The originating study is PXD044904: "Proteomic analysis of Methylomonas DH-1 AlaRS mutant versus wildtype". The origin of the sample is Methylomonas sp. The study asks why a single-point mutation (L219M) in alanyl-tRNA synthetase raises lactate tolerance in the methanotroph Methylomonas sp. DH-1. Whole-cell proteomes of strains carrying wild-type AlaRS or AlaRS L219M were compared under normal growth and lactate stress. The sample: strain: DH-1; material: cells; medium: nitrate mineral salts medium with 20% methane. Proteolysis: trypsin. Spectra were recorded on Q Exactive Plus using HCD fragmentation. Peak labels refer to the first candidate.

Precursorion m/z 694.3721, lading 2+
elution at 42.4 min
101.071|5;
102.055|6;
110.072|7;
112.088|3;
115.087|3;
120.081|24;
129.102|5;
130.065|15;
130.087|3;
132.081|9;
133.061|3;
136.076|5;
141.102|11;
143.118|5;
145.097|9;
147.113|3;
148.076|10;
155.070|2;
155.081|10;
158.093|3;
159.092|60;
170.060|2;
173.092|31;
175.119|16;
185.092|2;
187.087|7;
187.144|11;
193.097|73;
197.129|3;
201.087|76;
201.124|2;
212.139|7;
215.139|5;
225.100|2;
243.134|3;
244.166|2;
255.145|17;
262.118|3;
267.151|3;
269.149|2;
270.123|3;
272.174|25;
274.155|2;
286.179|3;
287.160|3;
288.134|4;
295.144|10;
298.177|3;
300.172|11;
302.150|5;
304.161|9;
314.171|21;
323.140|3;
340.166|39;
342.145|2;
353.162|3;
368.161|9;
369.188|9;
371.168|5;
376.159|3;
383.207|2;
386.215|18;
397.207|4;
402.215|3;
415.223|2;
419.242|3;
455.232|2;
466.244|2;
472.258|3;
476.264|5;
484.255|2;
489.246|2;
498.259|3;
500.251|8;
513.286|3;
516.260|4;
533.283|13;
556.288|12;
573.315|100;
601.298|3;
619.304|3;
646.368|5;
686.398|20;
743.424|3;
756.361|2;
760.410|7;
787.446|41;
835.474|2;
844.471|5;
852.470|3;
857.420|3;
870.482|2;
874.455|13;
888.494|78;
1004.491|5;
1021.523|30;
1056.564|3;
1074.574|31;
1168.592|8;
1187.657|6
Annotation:
102.055,imm(E)
112.088,imm(R-NH3)
120.081,imm(F)
155.081,internal PG
158.093,y1-NH3
159.092,imm(W)
173.092,a2
175.119,y1
187.144,internal TL-CO
197.129,internal TL-H2O
201.087,b2
215.139,internal TL
243.134,internal EL
255.145,y2-NH3
270.123,internal WT-H2O
272.174,y2
286.179,a3
288.134,internal WT
300.172,internal LW
302.150,internal PGF
314.171,b3
402.215,y3-NH3
419.242,y3
472.258,a4
476.264,y4
500.251,b4
556.288,y5-NH3
573.315,y5
601.298,b5
686.398,y6
787.446,y7
870.482,y8-H2O
888.494,y8
1056.564,y9-H2O
1074.574,y9
1187.657,y10
ID: AELWTTLPGFPR (0.99)
Precursor mass error: +0.0 ppm | Matched intensity: 59% | Cleavages seen: 10 of 11 | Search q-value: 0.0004